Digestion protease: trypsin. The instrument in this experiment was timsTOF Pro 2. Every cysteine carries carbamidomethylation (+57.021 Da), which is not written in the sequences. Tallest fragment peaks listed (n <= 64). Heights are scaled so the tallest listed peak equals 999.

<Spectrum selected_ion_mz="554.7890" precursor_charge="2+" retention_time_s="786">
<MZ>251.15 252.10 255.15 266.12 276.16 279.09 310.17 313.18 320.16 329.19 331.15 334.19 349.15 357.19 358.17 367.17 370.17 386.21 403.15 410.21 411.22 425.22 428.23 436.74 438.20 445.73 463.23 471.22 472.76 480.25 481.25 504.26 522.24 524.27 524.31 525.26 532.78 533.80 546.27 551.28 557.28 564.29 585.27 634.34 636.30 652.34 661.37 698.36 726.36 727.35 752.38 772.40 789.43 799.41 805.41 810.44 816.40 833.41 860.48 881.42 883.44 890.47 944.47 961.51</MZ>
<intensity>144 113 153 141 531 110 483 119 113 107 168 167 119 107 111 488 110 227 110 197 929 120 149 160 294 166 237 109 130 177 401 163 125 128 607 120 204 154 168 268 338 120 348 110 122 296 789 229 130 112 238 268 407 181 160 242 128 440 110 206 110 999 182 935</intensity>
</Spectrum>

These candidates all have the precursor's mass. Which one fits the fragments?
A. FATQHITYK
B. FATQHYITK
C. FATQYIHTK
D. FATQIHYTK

Answer: A, FATQHITYK. Matched b and y ions by option: 13 for A, 9 for B, 7 for C and 9 for D.

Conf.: confident
What each peak is: y2 at 310.17, y3 at 411.22, y4 at 524.31, y5 at 661.37, y6 at 789.43, y7 at 890.47, y7++ at 445.73, y8 at 961.51, y8++ at 481.25, b3 at 320.16, b5 at 585.27, b6 at 698.36, b7 at 799.41, y6-NH3 at 772.40, y6-H2O++ at 386.21, y7-H2O++ at 436.74, b8-H2O at 944.47, a5 at 557.28, p-NH3++ at 546.27, internal-TQH at 367.17